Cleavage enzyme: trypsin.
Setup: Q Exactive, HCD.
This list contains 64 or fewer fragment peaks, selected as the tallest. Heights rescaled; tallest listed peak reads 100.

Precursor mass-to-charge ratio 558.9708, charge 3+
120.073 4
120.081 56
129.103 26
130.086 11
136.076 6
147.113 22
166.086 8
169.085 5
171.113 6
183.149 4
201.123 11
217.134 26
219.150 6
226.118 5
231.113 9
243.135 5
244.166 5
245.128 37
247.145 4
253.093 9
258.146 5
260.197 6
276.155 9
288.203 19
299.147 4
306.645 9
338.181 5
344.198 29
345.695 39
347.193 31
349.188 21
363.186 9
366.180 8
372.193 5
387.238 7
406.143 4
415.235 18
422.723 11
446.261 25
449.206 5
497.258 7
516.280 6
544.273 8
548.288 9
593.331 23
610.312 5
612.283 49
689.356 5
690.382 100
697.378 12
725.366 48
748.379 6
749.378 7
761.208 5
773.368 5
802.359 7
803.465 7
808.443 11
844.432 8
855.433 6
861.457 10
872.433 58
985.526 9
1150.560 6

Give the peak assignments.
147.113,y1 +K
276.155,y2 +E
347.193,y3 +A
446.261,y4 +V
593.331,y5 +F
690.382,y6 +P
345.695,y6++
803.465,y7 +I
497.258,b4
612.283,b5 +D
306.645,b5++
725.366,b6 +I
363.186,b6++
872.433,b7 +F
985.526,b8 +I
129.103,y1-H2O
130.086,y1-NH3
258.146,y2-H2O
171.113,int. VA
217.134,int. PF-CO
219.150,int. FV-CO
245.128,int. PF
247.145,int. FV
253.093,int. HD
344.198,int. PFV
366.180,int. IHD
415.235,int. PFVA
544.273,int. PFVAE
120.081,immonium F

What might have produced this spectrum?
VM[Oxidation]IHDIFIPFVAEK
Match confidence: confident

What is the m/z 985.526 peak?
The peak at m/z 985.526 belongs to b8, i.e. the first 8 residues (VMIHDIFI), charge 1+.

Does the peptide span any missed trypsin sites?
None present.